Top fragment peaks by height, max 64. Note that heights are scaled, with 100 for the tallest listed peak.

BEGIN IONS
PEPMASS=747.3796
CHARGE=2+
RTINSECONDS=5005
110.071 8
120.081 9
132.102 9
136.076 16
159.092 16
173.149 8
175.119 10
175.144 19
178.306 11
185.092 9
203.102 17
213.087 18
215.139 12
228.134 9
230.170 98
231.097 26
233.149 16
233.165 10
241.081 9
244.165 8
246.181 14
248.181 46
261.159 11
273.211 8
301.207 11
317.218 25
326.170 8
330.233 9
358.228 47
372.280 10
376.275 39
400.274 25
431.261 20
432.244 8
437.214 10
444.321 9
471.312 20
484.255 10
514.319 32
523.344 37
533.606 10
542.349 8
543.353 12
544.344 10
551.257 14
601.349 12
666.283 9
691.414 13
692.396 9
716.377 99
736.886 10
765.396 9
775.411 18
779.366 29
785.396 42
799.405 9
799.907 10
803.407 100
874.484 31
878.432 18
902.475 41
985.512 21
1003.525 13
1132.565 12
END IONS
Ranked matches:
1. [TMT6plex]-GLNSDSVTEETL (very high)
Modified residues: a TMT 6/10/11-plex tag on the N-terminus
Elemental formula: C59[13C]4H105N14[15N]O26
Calculated mass: 1492.7460 Da
Matched intensity: 46%
Bond coverage: 10 of 11
Source protein: Carbamoyl-phosphate synthase [ammonia], mitochondrial (Cps1, Q8C196)
Taxon: Mus musculus
Observed mass: 1492.745 Da
Annotated peaks: 132.102 -> y1+ | 233.149 -> y2+ | 400.274 -> b2+ | 514.319 -> b3+ | 601.349 -> b4+ | 716.377 -> b5+ | 803.407 -> b6+ | 902.475 -> b7+ | 1003.525 -> b8+ | 1132.565 -> b9+ | 215.139 -> y2-H2O+ | 785.396 -> b6-H2O+ | 985.512 -> b8-H2O+ | 372.280 -> a2+ | 775.411 -> a6+ | 874.484 -> a7+ | 230.170 -> tag ion

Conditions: Sample from Mus musculus. Sample details: material: jejunal tissue. Protease used: trypsin. Instrument: Orbitrap Fusion Lumos, HCD.